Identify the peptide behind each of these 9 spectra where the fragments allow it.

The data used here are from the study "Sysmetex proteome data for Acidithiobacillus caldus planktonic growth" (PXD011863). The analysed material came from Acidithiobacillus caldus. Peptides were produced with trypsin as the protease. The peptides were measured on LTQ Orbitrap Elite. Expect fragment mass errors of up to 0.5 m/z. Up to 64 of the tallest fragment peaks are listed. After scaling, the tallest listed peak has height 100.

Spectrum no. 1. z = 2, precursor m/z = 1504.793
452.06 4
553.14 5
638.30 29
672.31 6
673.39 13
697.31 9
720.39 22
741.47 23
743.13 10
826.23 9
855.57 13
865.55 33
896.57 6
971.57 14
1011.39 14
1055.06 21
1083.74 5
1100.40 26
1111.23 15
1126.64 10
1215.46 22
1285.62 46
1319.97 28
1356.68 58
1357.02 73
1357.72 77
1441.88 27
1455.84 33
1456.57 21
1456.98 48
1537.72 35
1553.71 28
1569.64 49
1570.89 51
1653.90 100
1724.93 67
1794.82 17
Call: VLAQDLVDEATGEVIVAANEALDAEILAR
Estimated confidence: fairly high
Explained intensity: 23% | Neutral mass: 3007.571 Da | Residues the ladder does not order: V1-I15, A21-D23, A24-R29
Fragment ions: y13 (1356.68); y12 (1285.62); y14 (1455.84); b15 (1553.71); y10 (1100.40); b18 (1794.82); y9 (971.57); y22-H2O^2+ (1126.64); y6 (672.31); y10-NH3 (1083.74)

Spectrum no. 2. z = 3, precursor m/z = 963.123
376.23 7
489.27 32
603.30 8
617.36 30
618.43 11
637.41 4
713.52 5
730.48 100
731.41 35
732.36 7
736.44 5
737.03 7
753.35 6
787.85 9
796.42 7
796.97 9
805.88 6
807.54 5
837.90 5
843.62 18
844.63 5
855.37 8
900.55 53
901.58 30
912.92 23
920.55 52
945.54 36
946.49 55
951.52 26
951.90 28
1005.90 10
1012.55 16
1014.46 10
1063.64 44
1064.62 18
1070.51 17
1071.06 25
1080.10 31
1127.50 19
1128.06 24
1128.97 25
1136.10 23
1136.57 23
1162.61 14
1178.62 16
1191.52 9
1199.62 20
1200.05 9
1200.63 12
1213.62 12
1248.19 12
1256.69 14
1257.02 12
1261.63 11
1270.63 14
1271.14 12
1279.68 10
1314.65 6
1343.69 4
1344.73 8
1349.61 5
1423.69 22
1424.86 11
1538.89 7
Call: unassigned
Neutral mass: 2886.347 Da

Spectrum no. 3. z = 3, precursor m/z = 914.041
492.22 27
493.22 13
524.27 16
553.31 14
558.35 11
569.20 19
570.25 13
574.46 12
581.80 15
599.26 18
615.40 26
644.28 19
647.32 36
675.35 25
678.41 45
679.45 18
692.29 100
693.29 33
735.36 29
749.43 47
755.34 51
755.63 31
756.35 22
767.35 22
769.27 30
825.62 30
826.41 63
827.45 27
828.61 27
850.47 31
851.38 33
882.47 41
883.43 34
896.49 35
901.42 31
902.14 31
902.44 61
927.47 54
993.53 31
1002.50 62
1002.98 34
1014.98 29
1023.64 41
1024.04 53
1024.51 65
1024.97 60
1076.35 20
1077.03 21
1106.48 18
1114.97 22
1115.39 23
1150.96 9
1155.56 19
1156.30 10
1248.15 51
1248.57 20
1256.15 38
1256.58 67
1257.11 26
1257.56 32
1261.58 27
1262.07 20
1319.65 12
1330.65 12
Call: unidentified
Neutral mass: 2739.101 Da

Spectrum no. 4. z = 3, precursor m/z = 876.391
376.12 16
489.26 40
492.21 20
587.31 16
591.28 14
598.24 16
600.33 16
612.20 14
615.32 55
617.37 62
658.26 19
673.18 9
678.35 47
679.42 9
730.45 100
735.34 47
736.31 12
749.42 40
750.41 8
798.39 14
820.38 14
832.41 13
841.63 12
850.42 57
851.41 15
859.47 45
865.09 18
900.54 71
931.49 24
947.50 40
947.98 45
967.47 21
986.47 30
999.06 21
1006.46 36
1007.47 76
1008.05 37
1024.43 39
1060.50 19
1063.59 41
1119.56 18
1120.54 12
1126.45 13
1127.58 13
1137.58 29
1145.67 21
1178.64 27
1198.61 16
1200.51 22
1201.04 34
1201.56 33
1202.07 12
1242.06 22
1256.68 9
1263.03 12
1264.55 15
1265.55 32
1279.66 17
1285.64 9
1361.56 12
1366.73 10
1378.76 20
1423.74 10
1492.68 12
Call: unassigned
Neutral mass: 2626.151 Da

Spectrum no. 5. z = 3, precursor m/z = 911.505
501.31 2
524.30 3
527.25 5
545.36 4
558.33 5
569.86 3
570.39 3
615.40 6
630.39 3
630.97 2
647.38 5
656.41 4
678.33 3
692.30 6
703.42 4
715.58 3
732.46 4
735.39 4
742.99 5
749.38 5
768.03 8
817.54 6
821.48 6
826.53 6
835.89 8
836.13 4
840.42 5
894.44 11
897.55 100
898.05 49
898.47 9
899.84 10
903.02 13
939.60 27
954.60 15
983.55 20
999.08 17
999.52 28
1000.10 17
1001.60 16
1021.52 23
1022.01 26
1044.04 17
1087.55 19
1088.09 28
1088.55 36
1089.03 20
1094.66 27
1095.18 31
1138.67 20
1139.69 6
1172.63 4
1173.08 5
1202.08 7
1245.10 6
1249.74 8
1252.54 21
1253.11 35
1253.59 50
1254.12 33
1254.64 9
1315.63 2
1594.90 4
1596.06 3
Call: no reliable match
Neutral mass: 2731.493 Da

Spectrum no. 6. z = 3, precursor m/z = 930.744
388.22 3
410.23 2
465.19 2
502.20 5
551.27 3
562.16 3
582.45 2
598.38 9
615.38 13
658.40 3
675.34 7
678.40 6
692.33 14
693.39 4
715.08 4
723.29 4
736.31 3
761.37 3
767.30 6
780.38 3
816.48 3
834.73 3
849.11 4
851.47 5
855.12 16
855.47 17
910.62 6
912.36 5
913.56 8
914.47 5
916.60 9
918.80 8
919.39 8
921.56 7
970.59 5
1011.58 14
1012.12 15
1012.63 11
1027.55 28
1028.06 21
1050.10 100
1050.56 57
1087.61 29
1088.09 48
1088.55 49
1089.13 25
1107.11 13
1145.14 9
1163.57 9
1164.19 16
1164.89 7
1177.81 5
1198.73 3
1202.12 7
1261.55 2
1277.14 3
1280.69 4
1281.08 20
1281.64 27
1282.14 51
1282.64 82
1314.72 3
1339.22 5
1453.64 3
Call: not identified
Neutral mass: 2789.210 Da

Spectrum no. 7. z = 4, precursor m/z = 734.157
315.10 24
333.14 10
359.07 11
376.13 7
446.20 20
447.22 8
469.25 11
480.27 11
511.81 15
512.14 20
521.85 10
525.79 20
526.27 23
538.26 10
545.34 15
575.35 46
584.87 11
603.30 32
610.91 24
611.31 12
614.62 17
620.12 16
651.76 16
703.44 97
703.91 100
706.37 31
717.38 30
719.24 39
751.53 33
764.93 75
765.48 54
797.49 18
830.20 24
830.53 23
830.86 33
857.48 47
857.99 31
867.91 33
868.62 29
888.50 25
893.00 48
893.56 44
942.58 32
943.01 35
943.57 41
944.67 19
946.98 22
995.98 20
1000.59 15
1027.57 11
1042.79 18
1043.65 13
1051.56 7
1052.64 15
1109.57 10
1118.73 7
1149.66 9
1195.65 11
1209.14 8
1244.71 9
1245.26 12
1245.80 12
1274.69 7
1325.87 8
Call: unidentified
Neutral mass: 2932.599 Da

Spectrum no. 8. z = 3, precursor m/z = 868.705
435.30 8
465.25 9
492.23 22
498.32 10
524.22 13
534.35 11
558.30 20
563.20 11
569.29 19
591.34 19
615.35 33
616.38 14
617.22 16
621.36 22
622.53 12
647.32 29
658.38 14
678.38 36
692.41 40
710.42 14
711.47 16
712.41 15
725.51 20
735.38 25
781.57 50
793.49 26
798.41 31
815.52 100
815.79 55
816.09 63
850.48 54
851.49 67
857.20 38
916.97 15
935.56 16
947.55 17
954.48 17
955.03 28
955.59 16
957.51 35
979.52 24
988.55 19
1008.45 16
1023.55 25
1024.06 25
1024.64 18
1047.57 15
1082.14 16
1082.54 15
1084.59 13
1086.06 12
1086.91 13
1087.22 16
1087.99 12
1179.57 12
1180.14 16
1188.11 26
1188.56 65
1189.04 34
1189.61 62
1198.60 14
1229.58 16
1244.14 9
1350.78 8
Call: no peptide assigned
Neutral mass: 2603.093 Da

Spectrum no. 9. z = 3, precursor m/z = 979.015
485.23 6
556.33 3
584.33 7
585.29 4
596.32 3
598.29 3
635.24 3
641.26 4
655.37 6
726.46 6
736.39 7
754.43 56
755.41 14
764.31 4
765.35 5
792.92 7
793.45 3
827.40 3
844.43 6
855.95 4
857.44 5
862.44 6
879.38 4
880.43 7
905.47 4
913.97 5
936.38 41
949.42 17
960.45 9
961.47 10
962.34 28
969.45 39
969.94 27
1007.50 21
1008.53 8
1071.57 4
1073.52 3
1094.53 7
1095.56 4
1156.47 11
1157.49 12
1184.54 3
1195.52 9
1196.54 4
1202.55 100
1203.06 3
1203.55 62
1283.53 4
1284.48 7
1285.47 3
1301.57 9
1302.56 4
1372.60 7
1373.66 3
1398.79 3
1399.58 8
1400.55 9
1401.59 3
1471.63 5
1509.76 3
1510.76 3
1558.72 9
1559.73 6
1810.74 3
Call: no reliable match
Neutral mass: 2934.023 Da